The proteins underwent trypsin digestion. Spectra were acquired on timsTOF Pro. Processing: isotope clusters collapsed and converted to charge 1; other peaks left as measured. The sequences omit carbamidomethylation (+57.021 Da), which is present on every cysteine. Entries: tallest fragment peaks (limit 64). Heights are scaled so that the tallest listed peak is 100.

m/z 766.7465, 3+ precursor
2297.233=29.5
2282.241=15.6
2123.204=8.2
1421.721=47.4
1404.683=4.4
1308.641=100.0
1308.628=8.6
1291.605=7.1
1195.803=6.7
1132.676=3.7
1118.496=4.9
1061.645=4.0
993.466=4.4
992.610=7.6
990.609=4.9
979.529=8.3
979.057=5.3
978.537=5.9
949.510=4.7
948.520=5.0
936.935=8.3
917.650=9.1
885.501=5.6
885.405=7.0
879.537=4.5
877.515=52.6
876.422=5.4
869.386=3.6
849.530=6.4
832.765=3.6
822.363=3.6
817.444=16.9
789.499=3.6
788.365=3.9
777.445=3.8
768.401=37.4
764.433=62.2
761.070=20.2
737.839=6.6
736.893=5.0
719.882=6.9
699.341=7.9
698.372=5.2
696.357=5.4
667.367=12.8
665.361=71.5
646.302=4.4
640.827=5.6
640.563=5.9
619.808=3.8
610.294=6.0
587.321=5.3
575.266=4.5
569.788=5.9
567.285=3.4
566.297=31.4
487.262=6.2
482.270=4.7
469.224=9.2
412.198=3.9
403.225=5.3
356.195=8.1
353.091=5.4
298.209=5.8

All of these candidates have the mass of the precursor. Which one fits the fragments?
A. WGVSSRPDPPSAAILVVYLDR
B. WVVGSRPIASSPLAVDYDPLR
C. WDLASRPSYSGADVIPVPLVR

Choose A, WGVSSRPDPPSAAILVVYLDR. Matched ions (b and y): 14 for A, 0 for B and 2 for C.

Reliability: near certain
Identified fragments: [(665.361, "y5"), (764.433, "y6"), (877.515, "y7"), (1421.721, "b14"), (566.297, "y4"), (761.070, "precursor-NH3^3"), (817.444, "b16^2"), (1308.628, "b13"), (1291.605, "b13-NH3"), (885.405, "b8"), (610.294, "b12-H2O^2"), (978.537, "y18^2"), (403.225, "y3"), (948.520, "b18^2"), (990.609, "y8"), (575.266, "b11-NH3^2"), (646.302, "b13-NH3^2"), (1404.683, "b14-NH3"), (1061.645, "y9"), (412.198, "b4-H2O"), (1132.676, "y10")]